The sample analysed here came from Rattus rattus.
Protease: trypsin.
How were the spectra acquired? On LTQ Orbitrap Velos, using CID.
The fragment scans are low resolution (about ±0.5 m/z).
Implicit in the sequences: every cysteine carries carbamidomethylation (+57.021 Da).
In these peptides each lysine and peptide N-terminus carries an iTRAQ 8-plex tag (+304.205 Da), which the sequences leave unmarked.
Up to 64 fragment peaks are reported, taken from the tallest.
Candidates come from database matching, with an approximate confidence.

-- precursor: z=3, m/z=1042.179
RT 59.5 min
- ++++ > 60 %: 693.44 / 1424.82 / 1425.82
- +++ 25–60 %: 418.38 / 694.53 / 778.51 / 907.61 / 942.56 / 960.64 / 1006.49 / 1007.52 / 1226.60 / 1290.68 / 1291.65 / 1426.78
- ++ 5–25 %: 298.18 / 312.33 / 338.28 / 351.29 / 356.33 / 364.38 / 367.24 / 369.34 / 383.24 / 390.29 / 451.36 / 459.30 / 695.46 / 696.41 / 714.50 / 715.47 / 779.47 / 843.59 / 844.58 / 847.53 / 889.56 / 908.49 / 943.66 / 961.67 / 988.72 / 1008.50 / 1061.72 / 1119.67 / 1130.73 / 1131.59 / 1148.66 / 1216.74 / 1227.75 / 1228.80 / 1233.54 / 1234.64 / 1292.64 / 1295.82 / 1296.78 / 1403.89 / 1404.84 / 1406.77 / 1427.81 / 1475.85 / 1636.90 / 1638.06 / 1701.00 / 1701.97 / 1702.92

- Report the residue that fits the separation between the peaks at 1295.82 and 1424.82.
  For a gap of 129.00, the match is glutamate (E), with residue mass 129.04.

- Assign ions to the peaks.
  y2 312.33, y3 459.30, y6 778.51, y7 907.61, y8 1006.49, y9 1119.67, y10 1233.54, y11 1290.68, y12 1403.89, y15 1701.00, y22 2+ 1216.74, b1 418.38, b3 693.44, b5 847.53, b6 960.64, b7 1061.72, b8 1148.66, b9 1295.82, b10 1424.82, b24 2+ 1475.85, b6-H2O 942.56, b10-H2O 1406.77, y20-H2O 2+ or b8-H2O 1130.73, b3 13C 694.53, y6 13C 779.47, y7 13C 908.49, b6-H2O 13C 943.66, b6 13C 961.67, y8 13C 1007.52, y10 13C 1234.64, y11 13C 1291.65, b9 13C 1296.78, y12 13C 1404.84

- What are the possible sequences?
  1. ICDPGLTSFEPEALGNLVEGM[+15.9949]DFHR: 0.90

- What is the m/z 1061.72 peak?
  The signal at m/z 1061.72 is annotated b7: the first 7 residues (ICDPGLT), charge 1+.

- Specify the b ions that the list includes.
  b1, b3, b5, b6, b7, b8, b9, b10 and b24.

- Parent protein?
  Calcium/calmodulin-dependent protein kinase type II subunit beta (Camk2b, P08413, Rattus norvegicus), residues 436 to 460.

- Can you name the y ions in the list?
  y2, y3, y6, y7, y8, y9, y10, y11, y12, y15 and y22.